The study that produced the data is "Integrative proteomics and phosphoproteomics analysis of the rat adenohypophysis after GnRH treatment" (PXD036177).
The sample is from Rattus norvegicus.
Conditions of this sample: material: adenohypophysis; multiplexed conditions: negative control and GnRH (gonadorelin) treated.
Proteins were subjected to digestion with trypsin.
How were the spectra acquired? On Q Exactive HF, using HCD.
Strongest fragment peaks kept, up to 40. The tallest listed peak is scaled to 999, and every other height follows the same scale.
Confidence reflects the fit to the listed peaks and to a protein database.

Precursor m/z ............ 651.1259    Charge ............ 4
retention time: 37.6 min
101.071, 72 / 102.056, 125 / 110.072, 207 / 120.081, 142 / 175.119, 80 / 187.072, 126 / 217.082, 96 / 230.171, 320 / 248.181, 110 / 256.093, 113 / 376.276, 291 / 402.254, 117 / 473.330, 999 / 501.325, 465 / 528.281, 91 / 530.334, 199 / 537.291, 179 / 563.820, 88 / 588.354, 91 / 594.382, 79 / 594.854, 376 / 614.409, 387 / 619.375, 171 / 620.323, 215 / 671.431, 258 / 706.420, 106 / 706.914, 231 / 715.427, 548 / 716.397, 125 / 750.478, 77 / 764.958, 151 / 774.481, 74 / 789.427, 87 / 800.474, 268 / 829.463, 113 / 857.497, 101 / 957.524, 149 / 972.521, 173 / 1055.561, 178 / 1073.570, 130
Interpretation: (+229.16)-TAVLGEGDTVQLENK(+229.16)DPK(+229.16)
ID confidence: high
Modifications: a TMT 6/10/11-plex tag on the N-terminus, a TMT 6/10/11-plex tag on K15 and a TMT 6/10/11-plex tag on K18 | Chemical formula: C105[13C]12H196N25[15N]3O37 | Precursor error: +4.4 ppm | Explained intensity: 75% | Bonds covered: 14 of 17 | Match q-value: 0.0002 | Protein's organism: Rattus norvegicus
Assigned peaks: y2 (473.330) | y8(2+) (715.427) | b3 (501.325) | b4 (614.409) | y6(2+) (594.854) | tag ion (230.171) | y1 (376.276) | b6 (800.474) | b5 (671.431) | y8-17(2+) (706.914) | y5(2+) (530.334) | b9-18 (1055.561) | b8 (972.521) | y9(2+) (764.958) | y13-17(2+) (957.524) | b9 (1073.570) | internal GE (187.072) | E immonium (102.056) | b2 (402.254) | y8-18(2+) (706.420) | b7 (857.497) | internal DT (217.082) | y3 (588.354) | Q immonium (101.071)